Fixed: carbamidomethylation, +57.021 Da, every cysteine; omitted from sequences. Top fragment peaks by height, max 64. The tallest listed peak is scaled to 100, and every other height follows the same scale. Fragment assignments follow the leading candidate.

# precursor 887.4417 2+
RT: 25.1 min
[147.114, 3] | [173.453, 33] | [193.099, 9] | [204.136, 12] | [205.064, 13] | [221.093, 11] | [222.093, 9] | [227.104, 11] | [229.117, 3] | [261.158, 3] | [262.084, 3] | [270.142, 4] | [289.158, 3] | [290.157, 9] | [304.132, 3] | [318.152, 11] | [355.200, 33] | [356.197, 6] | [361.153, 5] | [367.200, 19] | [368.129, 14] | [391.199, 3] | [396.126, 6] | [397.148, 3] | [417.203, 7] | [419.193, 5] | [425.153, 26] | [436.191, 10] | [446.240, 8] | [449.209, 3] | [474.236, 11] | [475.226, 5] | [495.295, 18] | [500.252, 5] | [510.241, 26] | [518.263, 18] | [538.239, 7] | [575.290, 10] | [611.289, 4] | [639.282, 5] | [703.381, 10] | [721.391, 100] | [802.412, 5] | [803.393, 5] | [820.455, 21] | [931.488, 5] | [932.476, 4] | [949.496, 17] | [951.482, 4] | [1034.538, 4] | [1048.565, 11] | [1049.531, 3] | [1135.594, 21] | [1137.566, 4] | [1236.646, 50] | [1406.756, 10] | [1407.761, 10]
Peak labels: y1 +K at 147.114, y2 +G at 204.136, y3 +Y at 367.200, y4 +K at 495.295, y6 +PE at 721.391, y7 +V at 820.455, y8 +E at 949.496, y9 +V at 1048.565, y10 +S at 1135.594, y11 +T at 1236.646, y13 +GI at 1406.756, b2 +GY at 221.093, b3 +M[Oxidation] at 368.129, b4 +G at 425.153, b5 +I at 538.239, b6 +T at 639.282, y6-18 at 703.381, y8-18 at 931.488, y8-17 at 932.476, b3-64 at 304.132, b4-64 at 361.153, b5-64 at 474.236, a2 at 193.099, a5 at 510.241, a6 at 611.289, internal M[Oxidation]G at 205.064, internal PE at 227.104, internal VE at 229.117, internal M[Oxidation]GI at 318.152, internal PEK at 355.200, internal TSVE at 417.203, internal PEKY at 518.263, y13 M+1 at 1407.761
Match: GYM[Oxidation]GITSVEVPEKYGK (confidence 0.99)
Modifications: oxidation on M3 | Formula: C79H124N18O26S | Monoisotopic mass: 1772.8655 Da | Protein's organism: Fusobacterium nucleatum | Order taken from the database: G1-Y2, P11-E12

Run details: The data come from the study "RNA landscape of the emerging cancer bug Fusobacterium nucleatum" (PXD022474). Sample: Fusobacterium nucleatum subsp. nucleatum ATCC 23726. The proteins underwent trypsin digestion. Which instrument and fragmentation? Orbitrap Fusion and HCD.